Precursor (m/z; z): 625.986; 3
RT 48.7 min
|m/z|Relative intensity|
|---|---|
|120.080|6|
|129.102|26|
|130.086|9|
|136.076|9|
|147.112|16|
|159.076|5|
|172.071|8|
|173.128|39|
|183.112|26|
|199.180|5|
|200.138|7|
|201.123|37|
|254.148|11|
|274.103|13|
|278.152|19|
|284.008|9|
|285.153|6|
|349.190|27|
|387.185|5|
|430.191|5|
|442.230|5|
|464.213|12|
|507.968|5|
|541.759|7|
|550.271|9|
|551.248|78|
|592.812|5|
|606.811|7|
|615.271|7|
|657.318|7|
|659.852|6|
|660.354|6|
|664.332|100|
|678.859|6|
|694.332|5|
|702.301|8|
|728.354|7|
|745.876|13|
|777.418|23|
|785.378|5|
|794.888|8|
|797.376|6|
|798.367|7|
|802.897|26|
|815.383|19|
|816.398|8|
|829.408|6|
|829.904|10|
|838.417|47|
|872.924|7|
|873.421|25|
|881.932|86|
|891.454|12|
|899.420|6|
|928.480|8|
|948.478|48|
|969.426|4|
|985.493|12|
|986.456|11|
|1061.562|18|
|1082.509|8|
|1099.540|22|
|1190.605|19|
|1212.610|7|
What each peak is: 147.11 = y1+ +K | 278.15 = y2+ +M | 349.19 = y3+ +A | 464.21 = y4+ +D | 551.25 = y5+ +S | 664.33 = y6+ +I | 777.42 = y7+ +I | 891.45 = y8+ +N | 948.48 = y9+ +G | 1061.56 = y10+ +I | 1190.61 = y11+ +E | 659.85 = y12++ +K | 745.88 = y14++ +GD | 802.90 = y15++ +N | 838.42 = y16++ +A | 881.93 = y17++ +S | 201.12 = b2+ +IS | 815.38 = b8+ | 985.49 = b10+ +IG | 1099.54 = b11+ +N | 550.27 = b11++ | 1212.61 = b12+ +I | 606.81 = b12++ | 129.10 = y1-H2O+ | 130.09 = y1-NH3+ | 829.41 = y16-H2O++ | 829.90 = y16-NH3++ | 872.92 = y17-H2O++ | 873.42 = y17-NH3++ | 183.11 = b2-H2O+ | 254.15 = b3-H2O+ | 797.38 = b8-H2O+ | 798.37 = b8-NH3+ | 1082.51 = b11-NH3+ | 541.76 = b11-NH3++ | 173.13 = a2+ | 159.08 = int SA | 172.07 = int NG | 274.10 = int SDA | 285.15 = int IGN | 387.19 = int ISDA | 430.19 = int GDKE | 660.35 = y12++ isotope
Putative IDs:
1. ISANGDKEIGNIISDAMK: 99%
Modified residues: none | Cleavages seen: 16 of 17 | Protein: 60 kDa heat shock protein, mitochondrial (HSPD1, P10809) | Taxon: Homo sapiens | Precursor neutral mass: 1874.936 Da | Order not shown by the fragments: G5-D6

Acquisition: Derived from Homo sapiens. Fragmentation = HCD.